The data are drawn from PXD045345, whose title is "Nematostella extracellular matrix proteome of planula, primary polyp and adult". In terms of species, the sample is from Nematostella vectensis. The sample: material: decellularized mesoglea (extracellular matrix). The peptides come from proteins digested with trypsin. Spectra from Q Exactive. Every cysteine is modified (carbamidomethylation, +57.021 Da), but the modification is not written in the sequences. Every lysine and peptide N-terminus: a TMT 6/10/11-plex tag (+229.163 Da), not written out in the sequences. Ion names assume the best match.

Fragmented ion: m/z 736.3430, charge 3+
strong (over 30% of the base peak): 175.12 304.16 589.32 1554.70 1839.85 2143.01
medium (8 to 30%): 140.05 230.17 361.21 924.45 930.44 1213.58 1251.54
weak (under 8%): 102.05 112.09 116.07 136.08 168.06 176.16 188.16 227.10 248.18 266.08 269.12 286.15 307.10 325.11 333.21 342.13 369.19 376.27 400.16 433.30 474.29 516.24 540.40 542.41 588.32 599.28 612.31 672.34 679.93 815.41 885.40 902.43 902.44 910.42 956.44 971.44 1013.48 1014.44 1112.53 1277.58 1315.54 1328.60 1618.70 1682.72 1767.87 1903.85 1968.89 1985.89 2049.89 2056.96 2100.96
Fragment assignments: 175.12 y1; 304.16 y2; 516.24 y4; 672.34 y5; 902.43 y7; 1277.58 y10; 1618.70 y13; 361.21 b1; 474.29 b2; 589.32 b3; 815.41 b5; 930.44 b6; 1903.85 b14; 286.15 y2-H2O; 885.40 y7-NH3; 1014.44 y8-NH3; 1112.53 y9-H2O; 1213.58 y10-CH4SO; 1328.60 y11-CH4SO; 1554.70 y13-CH4SO; 1013.48 b7-CH4SO; 1839.85 b14-CH4SO; 1968.89 b15-CH4SO; 333.21 a1; 902.44 a6; 227.10 int. PE; 342.13 int. DPE; 369.19 int. RPD; 102.05 E immonium; 112.09 R-NH3 immonium; 230.17 tag ion
Match: MLDPEDM(+15.99)VETERPDER 99%
Modifications: oxidation on M7; Formula: C87[13C]4H148N23[15N]O35S2; Calculated monoisotopic mass: 2206.0085 Da; Error: -0.6 ppm; Backbone bonds with an ion: 10 of 15; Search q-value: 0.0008; From protein: Alpha actinin (NEMVEDRAFT_v1g206855, A7S4X0); Residues: 217-232; Measured neutral mass: 2206.007 Da; Stretches of unproven order: P4-E5, M7-E9, T10-E11, P13-D14